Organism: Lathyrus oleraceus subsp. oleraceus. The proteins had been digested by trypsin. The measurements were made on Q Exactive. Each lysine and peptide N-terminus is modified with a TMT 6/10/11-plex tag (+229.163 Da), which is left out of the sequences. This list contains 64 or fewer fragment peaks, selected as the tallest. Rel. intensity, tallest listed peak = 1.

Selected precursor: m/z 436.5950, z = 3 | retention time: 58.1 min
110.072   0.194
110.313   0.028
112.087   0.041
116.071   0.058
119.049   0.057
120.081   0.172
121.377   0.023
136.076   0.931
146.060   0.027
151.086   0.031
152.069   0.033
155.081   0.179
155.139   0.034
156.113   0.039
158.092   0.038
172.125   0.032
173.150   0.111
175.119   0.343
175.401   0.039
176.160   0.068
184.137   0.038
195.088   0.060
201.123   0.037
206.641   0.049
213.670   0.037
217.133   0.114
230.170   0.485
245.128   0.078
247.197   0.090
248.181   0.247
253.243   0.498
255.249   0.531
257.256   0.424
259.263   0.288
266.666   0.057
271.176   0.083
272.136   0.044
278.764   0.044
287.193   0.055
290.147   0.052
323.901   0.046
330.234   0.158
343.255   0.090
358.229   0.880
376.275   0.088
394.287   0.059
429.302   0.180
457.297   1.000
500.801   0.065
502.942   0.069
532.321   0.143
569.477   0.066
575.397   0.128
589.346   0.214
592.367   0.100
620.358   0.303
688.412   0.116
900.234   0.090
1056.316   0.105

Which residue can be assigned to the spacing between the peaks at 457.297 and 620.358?
With a residue mass of 163.063, tyrosine (Y) matches the gap of 163.061.

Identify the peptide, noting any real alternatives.
QVYVGPFLR (confidence 99%)

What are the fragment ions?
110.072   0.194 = unknown
110.313   0.028 = unknown
112.087   0.041 = imm(R-NH3)
116.071   0.058 = unknown
119.049   0.057 = unknown
120.081   0.172 = imm(F)
121.377   0.023 = unknown
136.076   0.931 = imm(Y)
146.060   0.027 = unknown
151.086   0.031 = unknown
152.069   0.033 = unknown
155.081   0.179 = int(GP)
155.139   0.034 = unknown
156.113   0.039 = unknown
158.092   0.038 = y1-NH3+
172.125   0.032 = unknown
173.150   0.111 = unknown
175.119   0.343 = y1+
175.401   0.039 = unknown
176.160   0.068 = unknown
184.137   0.038 = unknown
195.088   0.060 = unknown
201.123   0.037 = unknown
206.641   0.049 = unknown
213.670   0.037 = unknown
217.133   0.114 = int(PF-CO)
230.170   0.485 = whole tag
245.128   0.078 = int(PF)
247.197   0.090 = unknown
248.181   0.247 = unknown
253.243   0.498 = unknown
255.249   0.531 = unknown
257.256   0.424 = unknown
259.263   0.288 = unknown
266.666   0.057 = y4++
271.176   0.083 = y2-NH3+
272.136   0.044 = unknown
278.764   0.044 = unknown
287.193   0.055 = unknown
290.147   0.052 = unknown
323.901   0.046 = unknown
330.234   0.158 = a1+
343.255   0.090 = unknown
358.229   0.880 = b1+
376.275   0.088 = unknown
394.287   0.059 = unknown
429.302   0.180 = a2+
457.297   1.000 = b2+
500.801   0.065 = unknown
502.942   0.069 = unknown
532.321   0.143 = y4+
569.477   0.066 = unknown
575.397   0.128 = unknown
589.346   0.214 = y5+
592.367   0.100 = a3+
620.358   0.303 = b3+
688.412   0.116 = y6+
900.234   0.090 = unknown
1056.316   0.105 = unknown

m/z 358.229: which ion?
Ion: b1+. m/z: 358.229. Corresponds to the first residue (Q), charge 1+.